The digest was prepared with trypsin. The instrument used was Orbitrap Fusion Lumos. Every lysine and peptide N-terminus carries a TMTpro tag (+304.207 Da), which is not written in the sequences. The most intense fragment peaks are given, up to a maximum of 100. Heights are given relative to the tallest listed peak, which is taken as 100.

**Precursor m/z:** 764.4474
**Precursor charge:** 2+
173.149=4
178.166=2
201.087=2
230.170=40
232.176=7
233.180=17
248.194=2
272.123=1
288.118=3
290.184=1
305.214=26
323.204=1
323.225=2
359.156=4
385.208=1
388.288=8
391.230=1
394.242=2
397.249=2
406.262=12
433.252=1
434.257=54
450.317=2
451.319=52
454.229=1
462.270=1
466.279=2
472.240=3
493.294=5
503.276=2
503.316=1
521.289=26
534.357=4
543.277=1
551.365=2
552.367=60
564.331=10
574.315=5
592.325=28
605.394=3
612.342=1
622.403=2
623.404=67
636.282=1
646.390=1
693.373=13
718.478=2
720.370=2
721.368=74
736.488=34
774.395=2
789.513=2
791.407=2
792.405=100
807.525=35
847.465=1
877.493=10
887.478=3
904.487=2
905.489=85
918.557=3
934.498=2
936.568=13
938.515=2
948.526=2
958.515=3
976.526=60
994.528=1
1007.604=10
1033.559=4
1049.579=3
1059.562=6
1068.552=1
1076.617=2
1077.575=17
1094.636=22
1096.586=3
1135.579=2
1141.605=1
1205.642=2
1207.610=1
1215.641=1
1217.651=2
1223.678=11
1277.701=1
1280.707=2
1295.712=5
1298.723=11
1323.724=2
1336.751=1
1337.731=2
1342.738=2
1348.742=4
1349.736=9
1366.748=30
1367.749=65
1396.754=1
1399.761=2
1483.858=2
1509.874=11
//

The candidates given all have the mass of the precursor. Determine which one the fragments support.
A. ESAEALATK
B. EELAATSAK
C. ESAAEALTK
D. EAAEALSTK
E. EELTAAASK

Option A: ESAEALATK. b and y ions matched: 16 for A, 4 for B, 12 for C, 6 for D and 4 for E.

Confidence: 99%
Annotated peaks: 451.319 is y1, 552.367 is y2, 623.404 is y3, 736.488 is y4, 807.525 is y5, 936.568 is y6, 1007.604 is y7, 1094.636 is y8, 434.257 is b1, 521.289 is b2, 592.325 is b3, 721.368 is b4, 792.405 is b5, 905.489 is b6, 976.526 is b7, 1077.575 is b8, 534.357 is y2-H2O, 605.394 is y3-H2O, 718.478 is y4-H2O, 789.513 is y5-H2O, 918.557 is y6-H2O, 1076.617 is y8-H2O, 503.276 is b2-H2O, 574.315 is b3-H2O, 774.395 is b5-H2O, 887.478 is b6-H2O, 958.515 is b7-H2O, 1059.562 is b8-H2O, 406.262 is a1, 493.294 is a2, 564.331 is a3, 693.373 is a4, 877.493 is a6, 948.526 is a7, 1049.579 is a8, 201.087 is internal AE, 272.123 is internal AEA, 288.118 is internal SAE, 359.156 is internal SAEA, 385.208 is internal AEAL, 305.214 is whole tag